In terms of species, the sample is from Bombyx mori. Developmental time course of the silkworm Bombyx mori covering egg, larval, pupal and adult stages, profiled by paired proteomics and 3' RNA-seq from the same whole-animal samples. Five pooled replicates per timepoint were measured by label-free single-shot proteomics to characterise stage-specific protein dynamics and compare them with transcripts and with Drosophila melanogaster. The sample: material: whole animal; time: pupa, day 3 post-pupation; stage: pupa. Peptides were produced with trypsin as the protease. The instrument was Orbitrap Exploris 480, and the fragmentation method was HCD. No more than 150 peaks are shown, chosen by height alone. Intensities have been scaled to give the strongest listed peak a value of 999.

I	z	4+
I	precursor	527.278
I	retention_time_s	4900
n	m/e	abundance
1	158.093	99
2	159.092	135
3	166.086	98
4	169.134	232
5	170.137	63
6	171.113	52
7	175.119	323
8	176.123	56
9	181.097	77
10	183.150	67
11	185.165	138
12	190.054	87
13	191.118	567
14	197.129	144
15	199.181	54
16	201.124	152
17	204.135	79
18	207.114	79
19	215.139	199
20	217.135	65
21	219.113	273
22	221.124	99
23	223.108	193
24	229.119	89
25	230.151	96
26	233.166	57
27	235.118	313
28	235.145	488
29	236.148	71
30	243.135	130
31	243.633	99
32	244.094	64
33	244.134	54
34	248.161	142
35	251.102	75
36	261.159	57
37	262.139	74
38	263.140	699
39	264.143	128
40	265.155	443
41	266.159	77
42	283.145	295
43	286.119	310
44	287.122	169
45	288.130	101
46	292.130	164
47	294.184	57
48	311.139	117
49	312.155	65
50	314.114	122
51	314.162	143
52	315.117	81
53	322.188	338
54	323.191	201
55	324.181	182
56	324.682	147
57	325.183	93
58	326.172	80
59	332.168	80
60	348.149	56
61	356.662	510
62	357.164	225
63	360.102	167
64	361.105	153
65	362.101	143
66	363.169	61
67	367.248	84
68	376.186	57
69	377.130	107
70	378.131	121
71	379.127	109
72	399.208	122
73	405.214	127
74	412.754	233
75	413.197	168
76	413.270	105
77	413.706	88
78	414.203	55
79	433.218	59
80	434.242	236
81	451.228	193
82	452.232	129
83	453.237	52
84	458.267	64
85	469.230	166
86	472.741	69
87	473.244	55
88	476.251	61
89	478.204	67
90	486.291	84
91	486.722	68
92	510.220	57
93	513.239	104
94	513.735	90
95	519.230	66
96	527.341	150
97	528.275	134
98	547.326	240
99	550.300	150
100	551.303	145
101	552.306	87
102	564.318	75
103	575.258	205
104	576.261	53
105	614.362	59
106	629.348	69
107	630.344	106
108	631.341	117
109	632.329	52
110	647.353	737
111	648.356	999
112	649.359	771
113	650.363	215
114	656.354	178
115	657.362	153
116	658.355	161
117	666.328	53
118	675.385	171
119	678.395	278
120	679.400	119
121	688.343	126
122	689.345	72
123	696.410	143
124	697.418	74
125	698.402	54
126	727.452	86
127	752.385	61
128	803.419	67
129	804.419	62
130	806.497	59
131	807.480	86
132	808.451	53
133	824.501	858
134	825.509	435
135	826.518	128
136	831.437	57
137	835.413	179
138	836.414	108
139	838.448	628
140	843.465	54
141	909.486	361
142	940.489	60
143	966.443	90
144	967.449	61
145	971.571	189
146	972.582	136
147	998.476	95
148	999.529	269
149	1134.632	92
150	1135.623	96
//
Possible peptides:
- HPPHQDLFYFPIRPVDK [0.99]
Cleavages seen: 12 of 16 | Protein match: phytanoyl-CoA dioxygenase (692832, Q2F666) | Position in protein: 136-152 | Organism: Bombyx mori
Fragment matches: {"824.501": "y7", "356.662": "b6^2", "825.509": "y7 iso1", "235.118": "b2", "412.754": "y7^2", "357.164": "b6^2 iso1", "451.228": "b4-18", "971.571": "y8", "413.197": "b7^2", "469.230": "b4", "314.162": "b3-18", "972.582": "y8 iso1", "826.518": "y7 iso2", "221.124": "y4-17^2", "1134.632": "y9", "807.480": "y7-17", "727.452": "y6", "486.291": "y8^2", "332.168": "b3", "262.139": "y2", "458.267": "y4", "614.362": "y5", "806.497": "y7-18", "348.149": "b6-17^2"}